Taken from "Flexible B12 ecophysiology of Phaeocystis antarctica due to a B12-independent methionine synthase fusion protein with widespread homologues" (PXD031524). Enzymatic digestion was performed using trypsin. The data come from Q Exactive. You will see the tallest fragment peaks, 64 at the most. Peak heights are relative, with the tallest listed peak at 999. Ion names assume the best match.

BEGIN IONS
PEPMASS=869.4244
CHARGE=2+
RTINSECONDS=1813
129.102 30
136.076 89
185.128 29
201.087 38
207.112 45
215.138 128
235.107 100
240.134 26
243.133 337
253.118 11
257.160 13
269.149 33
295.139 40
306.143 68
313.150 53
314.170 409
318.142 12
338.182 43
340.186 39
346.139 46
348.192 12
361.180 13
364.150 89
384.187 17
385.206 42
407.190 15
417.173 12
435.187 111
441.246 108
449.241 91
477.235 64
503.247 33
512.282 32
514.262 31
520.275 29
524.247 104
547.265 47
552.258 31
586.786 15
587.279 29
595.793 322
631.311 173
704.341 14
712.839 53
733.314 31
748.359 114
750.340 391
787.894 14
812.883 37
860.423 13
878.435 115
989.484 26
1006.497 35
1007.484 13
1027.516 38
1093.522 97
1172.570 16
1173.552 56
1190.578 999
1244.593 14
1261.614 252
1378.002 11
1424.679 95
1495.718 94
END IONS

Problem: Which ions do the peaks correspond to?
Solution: [(1190.578, "y10+"), (314.170, "b3+"), (750.340, "y6+"), (243.133, "b2+"), (595.793, "y10++"), (1261.614, "y11+"), (631.311, "y11++"), (215.138, "a2+"), (878.435, "y7+"), (748.359, "y13++"), (435.187, "internal-EAYA"), (441.246, "internal-PSQK"), (524.247, "y4+"), (235.107, "internal-AY"), (1093.522, "y9+"), (1424.679, "y12+"), (1495.718, "y13+"), (449.241, "a4+"), (136.076, "immonium Y"), (364.150, "internal-EAY"), (306.143, "internal-AYA"), (477.235, "b4+"), (1173.552, "y10-NH3+"), (712.839, "y12++"), (313.150, "internal-PSQ"), (547.265, "y9++"), (346.139, "internal-EAY-H2O"), (207.112, "internal-AY-CO"), (338.182, "y2+"), (295.139, "internal-PSQ-H2O"), (201.087, "internal-EA"), (812.883, "y14++"), (1006.497, "y8+"), (733.314, "y6-NH3+"), (587.279, "y10-NH3++"), (384.187, "internal-APSQ"), (1172.570, "y10-H2O+"), (586.786, "y10-H2O++"), (1244.593, "y11-NH3+"), (257.160, "internal-QK")]

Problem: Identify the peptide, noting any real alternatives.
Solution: IEAYAPSQKPEGERY, probability 99%